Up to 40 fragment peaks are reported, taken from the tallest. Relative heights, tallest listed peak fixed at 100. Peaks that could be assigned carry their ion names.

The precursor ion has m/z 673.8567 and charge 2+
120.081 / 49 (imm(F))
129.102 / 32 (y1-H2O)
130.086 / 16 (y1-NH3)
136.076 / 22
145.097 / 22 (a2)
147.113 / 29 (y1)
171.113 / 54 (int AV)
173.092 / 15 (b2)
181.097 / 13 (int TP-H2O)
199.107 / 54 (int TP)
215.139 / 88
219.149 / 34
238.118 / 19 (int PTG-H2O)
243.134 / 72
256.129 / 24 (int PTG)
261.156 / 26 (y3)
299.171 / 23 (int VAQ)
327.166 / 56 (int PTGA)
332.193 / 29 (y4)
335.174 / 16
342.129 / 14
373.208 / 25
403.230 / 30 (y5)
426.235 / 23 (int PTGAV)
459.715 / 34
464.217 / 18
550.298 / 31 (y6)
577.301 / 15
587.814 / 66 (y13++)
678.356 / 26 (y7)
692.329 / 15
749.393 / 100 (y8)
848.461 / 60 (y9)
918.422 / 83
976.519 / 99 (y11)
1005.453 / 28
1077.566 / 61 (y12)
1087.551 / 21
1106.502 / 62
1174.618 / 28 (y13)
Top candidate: ATPTGAVAQFAAGGK
Probability correct: 0.99
Runners-up: none
Calculated monoisotopic mass: 1345.6990 Da
Precursor error: -0.1 ppm
Bonds covered: 11 of 14
Observed mass: 1345.699 Da
Stretches of unproven order: A1-T2, G5-A6

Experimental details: Digestion enzyme: trypsin. Instrument: Orbitrap Fusion; fragmentation: HCD.